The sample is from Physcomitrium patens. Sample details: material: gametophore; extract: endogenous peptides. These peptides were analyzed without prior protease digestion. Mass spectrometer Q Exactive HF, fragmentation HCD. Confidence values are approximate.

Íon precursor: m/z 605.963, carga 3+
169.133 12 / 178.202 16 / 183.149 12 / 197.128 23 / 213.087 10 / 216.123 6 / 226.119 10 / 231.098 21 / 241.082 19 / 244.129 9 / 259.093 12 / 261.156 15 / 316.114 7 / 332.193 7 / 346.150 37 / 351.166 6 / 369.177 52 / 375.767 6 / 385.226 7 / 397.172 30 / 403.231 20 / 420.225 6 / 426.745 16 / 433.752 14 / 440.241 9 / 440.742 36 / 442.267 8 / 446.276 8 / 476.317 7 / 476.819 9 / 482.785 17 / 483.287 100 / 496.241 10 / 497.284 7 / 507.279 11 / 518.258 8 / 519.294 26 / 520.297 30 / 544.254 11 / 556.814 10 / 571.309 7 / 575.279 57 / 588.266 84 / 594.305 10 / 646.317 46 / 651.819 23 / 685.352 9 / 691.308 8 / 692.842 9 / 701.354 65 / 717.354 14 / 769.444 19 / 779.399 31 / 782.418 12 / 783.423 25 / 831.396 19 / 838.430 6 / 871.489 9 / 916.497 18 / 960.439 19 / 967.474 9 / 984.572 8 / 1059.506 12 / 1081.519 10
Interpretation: EEGVVDKVENAAGDAANK
Conf.: almost certain
Other contenders: n/a
Theoretical neutral mass: 1814.8646 Da
Share of listed intensity explained: 41%
Backbone bonds with an ion: 15 of 17
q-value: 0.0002
Measured neutral mass: 1814.867 Da
Stretches of unproven order: N17-K18
What each peak is:
| m/z | ion |
|---|---|
| 231.098 | a2 |
| 241.082 | b2-H2O |
| 244.129 | y2-NH3 |
| 259.093 | b2 |
| 261.156 | y2 |
| 316.114 | b3 |
| 332.193 | y3 |
| 397.172 | b4-H2O |
| 403.231 | y4 |
| 442.267 | internal VVDK |
| 496.241 | b5-H2O |
| 518.258 | y5 |
| 575.279 | y6 |
| 594.305 | y12 2+ |
| 646.317 | y7 |
| 651.819 | y13 2+ |
| 692.842 | y14-NH3 2+ |
| 701.354 | y14 2+ |
| 717.354 | y8 |
| 779.399 | y16 2+ |
| 831.396 | y9 |
| 838.430 | b8-H2O |
| 960.439 | y10 |
| 967.474 | b9-H2O |
| 1059.506 | y11 |
| 1081.519 | b10-H2O |